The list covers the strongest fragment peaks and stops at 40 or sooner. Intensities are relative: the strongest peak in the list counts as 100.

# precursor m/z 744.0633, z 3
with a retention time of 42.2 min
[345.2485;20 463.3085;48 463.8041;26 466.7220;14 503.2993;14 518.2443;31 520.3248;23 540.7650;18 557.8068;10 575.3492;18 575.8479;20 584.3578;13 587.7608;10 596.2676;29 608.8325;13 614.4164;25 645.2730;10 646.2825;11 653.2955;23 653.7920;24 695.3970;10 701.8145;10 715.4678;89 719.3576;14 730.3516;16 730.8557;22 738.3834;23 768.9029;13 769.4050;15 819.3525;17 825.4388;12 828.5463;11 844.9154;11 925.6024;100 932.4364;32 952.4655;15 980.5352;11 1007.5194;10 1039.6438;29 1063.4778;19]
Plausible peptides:
* MN(deam)SKIEDLMQNPITGVIVVK (probable, 85%)
PTMs: deamidation on N2 | Elemental formula: C97H168N24O31S2 | Calculated monoisotopic mass: 2229.1749 Da | Cleavages seen: 9 of 19 | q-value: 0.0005 | Stretches of unproven order: M1-D7, G15-I17, V18-K20
Annotated peaks: 925.6024 [y(9)+] | 715.4678 [y(7)+] | 463.3085 [y(9)++] | 932.4364 [b(8)+] | 596.2676 [b(10)++] | 1039.6438 [y(10)+] | 614.4164 [y(6)+] | 653.7920 [b(11)++ M+1] | 520.3248 [y(10)++] | 738.3834 [prec-NH3+++] | 653.2955 [b(11)++] | 575.8479 [y(11)-NH3++] | 345.2485 [y(3)+] | 1063.4778 [b(9)+] | 575.3492 [y(11)-H2O++] | 819.3525 [b(7)+] | 466.7220 [b(8)++] | 584.3578 [y(11)++] | 828.5463 [y(8)+] | 587.7608 [b(10)-NH3++] | 701.8145 [b(12)++]

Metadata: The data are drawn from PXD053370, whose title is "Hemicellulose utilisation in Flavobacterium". Sample: Flavobacterium sp. F52. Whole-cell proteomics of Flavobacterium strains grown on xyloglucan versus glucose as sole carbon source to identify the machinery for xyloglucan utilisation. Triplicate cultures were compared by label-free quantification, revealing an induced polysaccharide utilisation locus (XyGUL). Experimental condition: strain: DSM2064 (UW101); material: whole cells; medium: minimal A medium with glucose. Protease for the digest: trypsin. Instrument: Orbitrap Fusion.